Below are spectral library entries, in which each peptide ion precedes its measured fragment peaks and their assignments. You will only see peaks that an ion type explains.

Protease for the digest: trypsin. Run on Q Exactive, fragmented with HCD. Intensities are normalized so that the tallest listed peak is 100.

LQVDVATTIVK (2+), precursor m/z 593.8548
moz=129.102 | rel=13 | annotation=y1-18
moz=130.087 | rel=4 | annotation=y1-17
moz=147.113 | rel=8 | annotation=y1
moz=225.124 | rel=15 | annotation=b2-17
moz=242.150 | rel=48 | annotation=b2
moz=246.181 | rel=6 | annotation=y2
moz=460.316 | rel=7 | annotation=y4
moz=528.311 | rel=8 | annotation=y10-18^2
moz=561.361 | rel=8 | annotation=y5
moz=632.399 | rel=14 | annotation=y6
moz=731.465 | rel=10 | annotation=y7
moz=846.496 | rel=23 | annotation=y8
moz=941.524 | rel=100 | annotation=b9
moz=945.561 | rel=48 | annotation=y9
moz=1056.588 | rel=5 | annotation=y10-17
Confidence: secure, 99%

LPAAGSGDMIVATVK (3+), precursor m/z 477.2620
moz=104.053 | rel=37 | annotation=immonium M
moz=129.102 | rel=16 | annotation=y1-18
moz=130.087 | rel=15 | annotation=y1-17
moz=147.113 | rel=23 | annotation=y1
moz=169.098 | rel=11 | annotation=int(PA)
moz=211.145 | rel=13 | annotation=b2
moz=240.135 | rel=14 | annotation=int(PAA)
moz=246.183 | rel=25 | annotation=y2
moz=254.150 | rel=19 | annotation=int(VAT-18)
moz=272.161 | rel=14 | annotation=int(VAT)
moz=347.229 | rel=20 | annotation=y3
moz=353.216 | rel=15 | annotation=b4
moz=418.266 | rel=48 | annotation=y4
moz=517.334 | rel=100 | annotation=y5
moz=630.418 | rel=25 | annotation=y6
moz=669.324 | rel=62 | annotation=b8
moz=800.358 | rel=30 | annotation=b9
Confidence: secure, 99%

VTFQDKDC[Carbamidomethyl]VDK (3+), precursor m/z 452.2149
moz=101.071 | rel=22 | annotation=immonium Q
moz=120.081 | rel=100 | annotation=immonium F
moz=129.102 | rel=38 | annotation=y1-18
moz=130.086 | rel=23 | annotation=y1-17
moz=147.113 | rel=36 | annotation=y1
moz=173.129 | rel=57 | annotation=a2
moz=183.113 | rel=5 | annotation=b2-18
moz=201.124 | rel=26 | annotation=b2
moz=221.129 | rel=95 | annotation=int(TF-28)
moz=231.113 | rel=8 | annotation=int(TF-18)
moz=244.128 | rel=11 | annotation=y2-18
moz=249.123 | rel=16 | annotation=int(TF)
moz=262.140 | rel=40 | annotation=y2
moz=276.065 | rel=6 | annotation=int(DC[Carbamidomethyl])
moz=276.134 | rel=18 | annotation=int(FQ)
moz=361.209 | rel=6 | annotation=y3
moz=375.136 | rel=5 | annotation=int(DC[Carbamidomethyl]V)
moz=377.182 | rel=5 | annotation=int(TFQ)
moz=391.161 | rel=5 | annotation=int(FQD)
moz=440.198 | rel=9 | annotation=y7^2
moz=495.223 | rel=37 | annotation=y8-18^2
moz=495.716 | rel=55 | annotation=y8-17^2
moz=504.226 | rel=20 | annotation=y8^2
moz=521.241 | rel=24 | annotation=y4
moz=577.760 | rel=54 | annotation=y9^2
moz=618.255 | rel=11 | annotation=y5-18
moz=628.284 | rel=42 | annotation=y10^2
moz=636.266 | rel=28 | annotation=y5
moz=764.360 | rel=24 | annotation=y6
moz=879.388 | rel=68 | annotation=y7
moz=989.440 | rel=9 | annotation=y8-18
moz=990.422 | rel=27 | annotation=y8-17
moz=1007.446 | rel=27 | annotation=y8
Confidence: secure, 99%